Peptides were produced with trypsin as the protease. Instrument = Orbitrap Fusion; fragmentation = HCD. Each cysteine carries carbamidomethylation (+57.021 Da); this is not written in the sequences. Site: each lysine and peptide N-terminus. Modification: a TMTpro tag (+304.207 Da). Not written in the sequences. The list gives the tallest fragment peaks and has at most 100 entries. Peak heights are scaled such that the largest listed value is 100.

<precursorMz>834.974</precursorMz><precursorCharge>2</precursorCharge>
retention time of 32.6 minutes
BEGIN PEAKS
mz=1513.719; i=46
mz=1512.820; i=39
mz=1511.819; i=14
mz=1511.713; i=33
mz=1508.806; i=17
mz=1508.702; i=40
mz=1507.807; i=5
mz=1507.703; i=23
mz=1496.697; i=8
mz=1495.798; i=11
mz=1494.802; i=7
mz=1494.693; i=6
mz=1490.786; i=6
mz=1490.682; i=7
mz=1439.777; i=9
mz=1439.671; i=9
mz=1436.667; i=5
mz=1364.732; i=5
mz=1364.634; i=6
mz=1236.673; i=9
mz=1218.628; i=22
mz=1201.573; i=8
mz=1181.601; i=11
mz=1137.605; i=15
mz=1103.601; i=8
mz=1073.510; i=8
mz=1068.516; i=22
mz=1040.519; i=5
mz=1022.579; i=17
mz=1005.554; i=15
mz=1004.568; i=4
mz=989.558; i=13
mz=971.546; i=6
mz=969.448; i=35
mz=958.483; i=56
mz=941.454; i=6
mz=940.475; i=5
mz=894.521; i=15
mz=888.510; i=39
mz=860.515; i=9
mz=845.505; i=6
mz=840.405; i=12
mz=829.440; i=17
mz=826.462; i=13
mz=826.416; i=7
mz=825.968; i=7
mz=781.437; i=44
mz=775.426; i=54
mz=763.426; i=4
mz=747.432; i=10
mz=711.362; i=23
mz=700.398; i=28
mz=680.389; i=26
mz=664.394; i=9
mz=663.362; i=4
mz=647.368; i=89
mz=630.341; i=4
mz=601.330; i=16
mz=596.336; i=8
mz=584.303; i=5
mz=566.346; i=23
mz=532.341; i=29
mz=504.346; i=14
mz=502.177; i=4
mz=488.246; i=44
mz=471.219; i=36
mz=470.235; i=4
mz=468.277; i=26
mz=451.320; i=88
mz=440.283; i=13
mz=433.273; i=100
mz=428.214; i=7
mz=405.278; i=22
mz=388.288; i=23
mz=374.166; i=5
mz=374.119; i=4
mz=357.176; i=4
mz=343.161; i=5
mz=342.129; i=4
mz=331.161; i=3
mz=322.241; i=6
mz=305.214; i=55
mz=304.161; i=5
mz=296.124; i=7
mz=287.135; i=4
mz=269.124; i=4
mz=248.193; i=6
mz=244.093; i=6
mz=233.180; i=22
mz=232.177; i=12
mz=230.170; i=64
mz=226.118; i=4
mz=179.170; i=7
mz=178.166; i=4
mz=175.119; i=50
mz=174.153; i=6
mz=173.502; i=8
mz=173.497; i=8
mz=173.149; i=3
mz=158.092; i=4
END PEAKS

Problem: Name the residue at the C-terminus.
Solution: The residue is lysine (K).

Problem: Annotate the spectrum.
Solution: {"305.214": "intact tag", "343.161": "int. VDQ", "357.176": "int. DQL", "405.278": "a1", "433.273": "b1", "451.320": "y1", "504.346": "a2", "532.341": "b2", "566.346": "y2", "630.341": "b3-NH3", "647.368": "b3", "663.362": "y3-NH3", "680.389": "y3", "747.432": "a4", "763.426": "y4-H2O", "775.426": "b4", "781.437": "y4", "825.968": "prec-H2O^2", "826.462": "prec-NH3^2", "860.515": "a5", "888.510": "b5", "894.521": "y5", "971.546": "b6-H2O", "989.558": "b6", "1004.568": "y6-H2O", "1005.554": "y6-NH3", "1022.579": "y6", "1103.601": "b7", "1137.605": "y7", "1218.628": "b8", "1236.673": "y8"}

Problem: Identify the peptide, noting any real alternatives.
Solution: QVDQLTNDK (confident, 99%)
Another precursor seems to contribute: YQDEEVLPSER, charge 2, m/z 834.92; its peaks: y1 175.119, y2 304.161, y4 488.246, b2 596.336, y5 601.330, y6 700.398, b3 711.362, y7 829.440, b4 840.405, y8 958.483, b5 969.448, b6 1068.516, y9 1073.510, b7 1181.601, y10 1201.573